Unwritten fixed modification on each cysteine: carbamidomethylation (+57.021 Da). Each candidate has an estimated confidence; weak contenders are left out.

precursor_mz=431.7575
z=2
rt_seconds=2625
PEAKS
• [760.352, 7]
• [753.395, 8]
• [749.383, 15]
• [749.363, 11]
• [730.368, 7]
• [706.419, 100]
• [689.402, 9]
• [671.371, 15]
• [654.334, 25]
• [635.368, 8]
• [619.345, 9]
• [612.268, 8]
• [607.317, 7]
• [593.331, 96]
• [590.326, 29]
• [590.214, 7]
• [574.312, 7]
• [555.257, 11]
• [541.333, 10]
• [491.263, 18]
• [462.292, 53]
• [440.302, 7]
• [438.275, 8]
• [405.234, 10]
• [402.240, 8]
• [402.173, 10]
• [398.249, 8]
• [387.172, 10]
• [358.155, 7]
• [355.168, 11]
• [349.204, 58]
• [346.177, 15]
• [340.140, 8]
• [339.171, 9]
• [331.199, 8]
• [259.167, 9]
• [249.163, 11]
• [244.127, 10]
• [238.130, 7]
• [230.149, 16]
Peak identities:
y3 +TTK 349.204
y4 +I 462.292
y5 +M 593.331
y6 +I 706.419
y2-H2O 230.149
y3-H2O 331.199
y6-NH3 689.402
internal MIT 346.177
Matches:
1. GVIMITTK (prob. 0.50)
2. GVLMITTK (prob. 0.50)
Measured neutral mass: 861.500 Da

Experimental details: Sample from Flavobacterium johnsoniae. The sample: medium: CYE medium. The protein sample was treated with trypsin for digestion. Instrument | timsTOF Pro.